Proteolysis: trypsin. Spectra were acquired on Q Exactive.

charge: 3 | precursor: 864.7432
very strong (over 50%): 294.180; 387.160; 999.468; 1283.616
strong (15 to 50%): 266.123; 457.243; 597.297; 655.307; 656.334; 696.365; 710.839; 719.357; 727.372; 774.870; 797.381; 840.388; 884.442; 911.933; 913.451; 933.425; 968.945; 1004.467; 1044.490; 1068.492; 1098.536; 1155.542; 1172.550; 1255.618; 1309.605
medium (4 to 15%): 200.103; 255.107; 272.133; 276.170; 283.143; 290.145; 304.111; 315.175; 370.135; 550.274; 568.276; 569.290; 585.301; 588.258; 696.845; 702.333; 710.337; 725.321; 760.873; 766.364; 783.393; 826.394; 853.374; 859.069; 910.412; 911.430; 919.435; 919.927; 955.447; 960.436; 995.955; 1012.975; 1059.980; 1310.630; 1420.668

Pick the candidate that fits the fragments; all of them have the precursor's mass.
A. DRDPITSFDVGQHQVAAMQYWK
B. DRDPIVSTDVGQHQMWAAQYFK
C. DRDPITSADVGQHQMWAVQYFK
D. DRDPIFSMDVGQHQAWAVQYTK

(B)

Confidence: very strong, 99%
Assigned peaks:
int(AQ): 200.103
b(2)-NH3: 255.107
int(QH): 266.123
b(2): 272.133
y(2)-H2O: 276.170
b(5)-H2O^2: 290.145
y(2): 294.180
int(STD): 304.111
b(3)-NH3: 370.135
b(3): 387.160
y(3): 457.243
y(4)-NH3: 568.276
y(4): 585.301
b(5): 597.297
y(10)^2: 655.307
y(5): 656.334
b(6): 696.365
b(13)-NH3^2: 702.333
b(13)^2: 710.839
y(6): 727.372
b(7)-NH3: 766.364
b(14)^2: 774.870
b(7): 783.393
y(13)^2: 797.381
b(15)^2: 840.388
precursor-NH3^3: 859.069
b(8): 884.442
y(7): 913.451
b(16)^2: 933.425
b(17)-NH3^2: 960.436
b(17)^2: 968.945
b(18)-NH3^2: 995.955
b(9): 999.468
b(18)^2: 1004.467
y(8): 1044.490
b(19)-NH3^2: 1059.980
b(19)^2: 1068.492
b(10): 1098.536
y(9): 1172.550
a(12): 1255.618
b(12): 1283.616
y(10): 1309.605
b(13): 1420.668